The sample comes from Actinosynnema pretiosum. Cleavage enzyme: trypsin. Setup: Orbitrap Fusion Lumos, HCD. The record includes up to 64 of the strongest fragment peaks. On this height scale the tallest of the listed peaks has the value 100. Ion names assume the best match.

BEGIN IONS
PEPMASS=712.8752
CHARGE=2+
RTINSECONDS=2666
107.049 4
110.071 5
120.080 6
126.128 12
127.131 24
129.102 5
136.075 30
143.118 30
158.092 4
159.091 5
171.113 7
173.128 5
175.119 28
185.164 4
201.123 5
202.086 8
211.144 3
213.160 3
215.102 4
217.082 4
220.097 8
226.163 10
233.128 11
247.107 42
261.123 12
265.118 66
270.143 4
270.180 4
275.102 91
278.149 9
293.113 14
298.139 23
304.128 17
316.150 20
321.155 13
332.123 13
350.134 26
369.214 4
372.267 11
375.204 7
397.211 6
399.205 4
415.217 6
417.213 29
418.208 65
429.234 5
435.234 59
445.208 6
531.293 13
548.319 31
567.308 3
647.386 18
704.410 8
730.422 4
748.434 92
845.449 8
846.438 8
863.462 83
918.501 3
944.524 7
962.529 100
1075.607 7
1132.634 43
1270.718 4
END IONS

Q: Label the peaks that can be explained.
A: y1 +R = 175.119, y3 +PY = 435.234, y4 +L = 548.319, y5 +V = 647.386, y6 +T = 748.434, y7 +D = 863.462, y8 +V = 962.529, y9 +I = 1075.607, y10 +G = 1132.634, b2 +EY = 293.113, b3 +G = 350.134, y1-NH3 = 158.092, y2-NH3 = 321.155, y3-NH3 = 418.208, y4-NH3 = 531.293, y6-H2O = 730.422, y7-H2O = 845.449, y7-NH3 = 846.438, y8-H2O = 944.524, b2-H2O = 275.102, b3-H2O = 332.123, b4-H2O = 445.208, a2 = 265.118, int(GI-CO) = 143.118, int(GI) = 171.113, int(TV-CO) = 173.128, int(IV-CO) = 185.164, int(TV) = 201.123, int(LP) = 211.144, int(IV) = 213.160, int(VD) = 215.102, int(DT) = 217.082, int(PY-CO) = 233.128, int(PY) = 261.123, int(GIV) = 270.180, int(VDT-H2O) = 298.139, int(VDT) = 316.150, int(VDTV) = 415.217, int(IVDT) = 429.234, imm. Y = 136.075

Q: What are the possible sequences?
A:
* EYGIVDTVLPYR, secure

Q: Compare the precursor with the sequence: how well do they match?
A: With a calculated m/z of 712.8746, the error comes to +0.8 ppm.

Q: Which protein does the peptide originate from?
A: ATP-dependent Clp protease proteolytic subunit (clpP, A0AA45LCG7), residues 192 to 203.

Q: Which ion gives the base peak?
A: m/z 962.529 = y8; the last 8 residues (VDTVLPYR), charge 1+.

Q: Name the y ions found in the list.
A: y1, y3, y4, y5, y6, y7, y8, y9 and y10.